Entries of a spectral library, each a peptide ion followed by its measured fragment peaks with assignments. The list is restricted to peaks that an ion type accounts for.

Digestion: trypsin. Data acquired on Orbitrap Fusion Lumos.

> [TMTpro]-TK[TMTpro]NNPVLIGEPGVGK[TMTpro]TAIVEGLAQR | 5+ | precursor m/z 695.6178
305.215, 9 "cleaved tag"
419.786, 5 "b2++"
476.807, 14 "b3++"
533.829, 100 "b4++"
544.320, 14 "y5"
582.353, 10 "b5++"
631.888, 76 "b6++"
688.430, 52 "b7++"
744.971, 7 "b8++"
772.432, 6 "y7"
773.964, 17 "y12++"
838.005, 13 "b10++"
852.007, 6 "y14++"
885.512, 10 "y8"
900.534, 71 "y15++"
993.567, 12 "y17++"
1057.599, 6 "y10"
Conf.: confident, 99%